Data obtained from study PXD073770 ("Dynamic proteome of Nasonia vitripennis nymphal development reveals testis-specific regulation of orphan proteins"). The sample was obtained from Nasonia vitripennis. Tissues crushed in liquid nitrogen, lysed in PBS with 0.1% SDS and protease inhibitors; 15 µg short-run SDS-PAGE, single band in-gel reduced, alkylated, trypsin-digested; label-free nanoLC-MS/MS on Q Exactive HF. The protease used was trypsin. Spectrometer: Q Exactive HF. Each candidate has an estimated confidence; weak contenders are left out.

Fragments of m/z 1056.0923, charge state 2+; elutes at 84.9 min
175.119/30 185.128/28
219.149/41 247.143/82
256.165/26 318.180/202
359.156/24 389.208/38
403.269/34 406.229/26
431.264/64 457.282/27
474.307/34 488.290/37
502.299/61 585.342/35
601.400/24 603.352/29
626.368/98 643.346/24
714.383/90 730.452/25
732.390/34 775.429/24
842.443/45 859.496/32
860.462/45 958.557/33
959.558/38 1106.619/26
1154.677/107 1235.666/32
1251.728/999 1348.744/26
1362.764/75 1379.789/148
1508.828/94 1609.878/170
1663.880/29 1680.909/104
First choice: FVALATEQPPVVEEVLTIR [near certain, 99%]
Modifications: none | Elemental formula: C97H159N23O29 | Theoretical neutral mass: 2110.1674 Da | Cleavages seen: 13 of 18 | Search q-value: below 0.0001 | Protein: Uncharacterized protein (100119412, A0A7M7G403) | Residues: 385-403 | Precursor neutral mass: 2110.170 Da
Annotation: 175.12: y(1); 185.13: int. AL; 219.15: a(2); 247.14: b(2); 256.17: int. ALA; 318.18: b(3); 359.16: int. TEQ; 403.27: a(4); 431.26: b(4); 474.31: a(5); 502.30: b(5); 585.34: b(6)-H2O; 601.40: y(5); 603.35: b(6); 626.37: y(11)++; 714.38: b(7)-H2O; 730.45: y(6); 732.39: b(7); 842.44: b(8)-H2O; 859.50: y(7); 860.46: b(8); 958.56: y(8); 959.56: y(8) isotope; 1154.68: y(10); 1235.67: b(12)-NH3; 1251.73: y(11); 1362.76: y(12)-NH3; 1379.79: y(12); 1508.83: y(13); 1663.88: y(15)-NH3; 1680.91: y(15)
Apparently also in the isolation window: VTTM[+15.9949]DAELEFAIQQITTGK/2 at m/z 1056.53, with 406.23: y(4); 775.43: y(7); 1106.62: y(10); 1348.74: y(12)